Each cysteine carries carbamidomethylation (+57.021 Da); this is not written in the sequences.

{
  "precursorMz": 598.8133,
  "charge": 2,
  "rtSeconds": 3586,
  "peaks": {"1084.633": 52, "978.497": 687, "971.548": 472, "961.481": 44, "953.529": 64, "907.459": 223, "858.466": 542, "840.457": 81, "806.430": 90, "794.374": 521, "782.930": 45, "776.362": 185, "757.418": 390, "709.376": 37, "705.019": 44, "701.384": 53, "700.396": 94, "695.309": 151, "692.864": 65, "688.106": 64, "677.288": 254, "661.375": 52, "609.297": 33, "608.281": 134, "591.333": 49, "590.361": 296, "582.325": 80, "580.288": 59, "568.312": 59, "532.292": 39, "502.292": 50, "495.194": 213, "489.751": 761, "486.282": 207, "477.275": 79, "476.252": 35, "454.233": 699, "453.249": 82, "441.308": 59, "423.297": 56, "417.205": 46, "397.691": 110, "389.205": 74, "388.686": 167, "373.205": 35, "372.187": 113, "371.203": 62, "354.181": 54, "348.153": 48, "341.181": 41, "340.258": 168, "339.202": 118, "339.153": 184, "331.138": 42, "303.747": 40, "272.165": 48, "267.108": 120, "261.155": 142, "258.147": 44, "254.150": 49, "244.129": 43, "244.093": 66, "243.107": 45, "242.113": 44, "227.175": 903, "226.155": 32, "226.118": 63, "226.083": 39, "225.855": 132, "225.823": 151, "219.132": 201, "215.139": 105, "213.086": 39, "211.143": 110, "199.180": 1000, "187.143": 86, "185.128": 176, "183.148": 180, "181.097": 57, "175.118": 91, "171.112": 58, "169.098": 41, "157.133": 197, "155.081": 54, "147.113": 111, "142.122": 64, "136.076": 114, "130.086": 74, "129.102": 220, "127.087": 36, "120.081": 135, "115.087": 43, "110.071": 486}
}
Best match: HENNLSVLAIS
Certainty: 0.99
Modified residues: none | Error: -6.4 ppm | Share of listed intensity explained: 35% | Residues whose order the peaks leave open: H1-E2, I10-S11
Assignments:
110.071 immonium H
219.132 y_2
267.108 b_2
339.153 b_6-H2O 2+
348.153 b_6 2+
388.686 b_7-H2O 2+
397.691 b_7 2+
454.233 b_8 2+
489.751 b_9 2+
495.194 b_4
608.281 b_5
695.309 b_6
776.362 b_7-H2O
794.374 b_7
907.459 b_8
978.497 b_9

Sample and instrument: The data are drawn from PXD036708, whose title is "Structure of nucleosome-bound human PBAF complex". The sample was obtained from Homo sapiens. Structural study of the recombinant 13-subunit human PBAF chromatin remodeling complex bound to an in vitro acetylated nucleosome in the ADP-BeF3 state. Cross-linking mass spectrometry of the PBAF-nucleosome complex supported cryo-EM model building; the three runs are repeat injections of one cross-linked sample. Conditions of this sample: strain: Expi293F; material: purified recombinant PBAF complex bound to acetylated nucleosome; treatment: DSS cross-linking with ADP-BeF3. Cleavage enzyme: trypsin. Instrument: Q Exactive, HCD.